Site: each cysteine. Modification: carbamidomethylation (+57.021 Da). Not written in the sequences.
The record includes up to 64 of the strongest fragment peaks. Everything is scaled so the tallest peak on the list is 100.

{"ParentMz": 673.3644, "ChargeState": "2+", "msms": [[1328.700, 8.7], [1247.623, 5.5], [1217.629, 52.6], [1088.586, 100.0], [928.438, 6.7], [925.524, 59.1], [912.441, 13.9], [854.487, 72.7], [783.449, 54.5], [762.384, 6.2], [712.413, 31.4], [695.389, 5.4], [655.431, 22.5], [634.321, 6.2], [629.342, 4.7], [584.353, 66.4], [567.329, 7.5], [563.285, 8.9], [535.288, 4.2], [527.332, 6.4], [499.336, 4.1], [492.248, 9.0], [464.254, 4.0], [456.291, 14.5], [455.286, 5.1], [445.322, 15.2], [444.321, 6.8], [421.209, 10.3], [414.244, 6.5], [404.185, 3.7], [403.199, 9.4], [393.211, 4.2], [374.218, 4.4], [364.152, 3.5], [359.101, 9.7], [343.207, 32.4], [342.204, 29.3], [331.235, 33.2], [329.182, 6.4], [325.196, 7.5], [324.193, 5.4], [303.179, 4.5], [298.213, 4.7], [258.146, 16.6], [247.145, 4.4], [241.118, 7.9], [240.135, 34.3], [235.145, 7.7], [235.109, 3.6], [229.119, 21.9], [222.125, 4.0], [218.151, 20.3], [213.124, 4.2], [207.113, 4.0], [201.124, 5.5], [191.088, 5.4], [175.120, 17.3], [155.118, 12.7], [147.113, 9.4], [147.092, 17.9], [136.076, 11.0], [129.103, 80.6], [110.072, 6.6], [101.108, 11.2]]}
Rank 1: KEYAAAQPLAGAR (confidence 99%)
PTMs: none | Calculated monoisotopic mass: 1344.7150 Da | Share of listed intensity explained: 58% | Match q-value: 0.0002 | Protein's organism: Streptomyces rimosus | Observed mass: 1344.714 Da
Interpreted peaks: a1+ (101.11), immonium Y (136.08), y1+ (175.12), int(YA-CO) (207.11), int(YA) (235.11), b2-H2O+ (240.14), b2-NH3+ (241.12), b2+ (258.15), y3+ (303.18), int(EYA) (364.15), y4+ (374.22), a3+ (393.21), b3-H2O+ (403.20), b3-NH3+ (404.19), b3+ (421.21), a4+ (464.25), b4+ (492.25), a5+ (535.29), b5+ (563.29), y6-NH3+ (567.33), y6+ (584.35), b6+ (634.32), y7-NH3+ (695.39), y7+ (712.41), b7+ (762.38), y8+ (783.45), y9+ (854.49), y10+ (925.52), y11+ (1088.59), y12+ (1217.63)

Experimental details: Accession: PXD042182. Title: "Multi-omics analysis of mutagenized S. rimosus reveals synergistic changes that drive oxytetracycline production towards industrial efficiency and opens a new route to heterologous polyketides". Organism: Streptomyces rimosus subsp. rimosus. Conditions of this sample: material: cells. enzyme=trypsin. MS/MS acquired on Q Exactive HF. Charge deconvolution was applied to those fragments whose charge was readable.